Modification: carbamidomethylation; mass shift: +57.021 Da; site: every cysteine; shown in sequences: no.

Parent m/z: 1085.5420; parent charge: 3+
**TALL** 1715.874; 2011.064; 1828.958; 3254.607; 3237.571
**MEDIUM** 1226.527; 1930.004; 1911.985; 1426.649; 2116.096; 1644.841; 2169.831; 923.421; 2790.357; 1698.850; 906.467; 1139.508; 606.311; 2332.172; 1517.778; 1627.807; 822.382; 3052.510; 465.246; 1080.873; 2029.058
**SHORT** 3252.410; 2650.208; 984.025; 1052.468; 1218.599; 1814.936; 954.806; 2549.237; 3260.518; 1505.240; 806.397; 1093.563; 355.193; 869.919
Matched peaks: 606.311 y6 | 822.382 y8 +DT | 923.421 y9 +T | 1052.468 y10 +E | 1139.508 y11 +S | 1226.527 y12 +S | 1426.649 y14 +TV | 869.919 y17++ +QAI | 1218.599 y24++ | 2790.357 y27 +PEK | 465.246 b4 | 1644.841 b15 | 1715.874 b16 +A | 1828.958 b17 +I | 1930.004 b18 +T | 2029.058 b19 +V | 2116.096 b20 +S | 2332.172 b22 +SE | 1627.807 b15-NH3 | 1698.850 b16-NH3 | 906.467 b17-NH3++ | 1911.985 b18-H2O | 2011.064 b19-H2O | 1093.563 b21-NH3++ | 3254.607 p
Putative peptide: VFFAPEKPTITGNNQAITVSSETDTSSEVGK
Assignment confidence: 90%
Mods: none; Chemical formula: C141H224N36O52; Theoretical neutral mass: 3253.5990 Da; Explained intensity: 78%; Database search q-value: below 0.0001; Observed mass: 3253.604 Da; Residues the ladder does not order: V1-A4, P5-K7, P8-N14, D24-T25, S26-K31

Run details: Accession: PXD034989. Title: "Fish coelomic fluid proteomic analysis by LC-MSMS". The protease here was trypsin. Instrument | timsTOF Pro.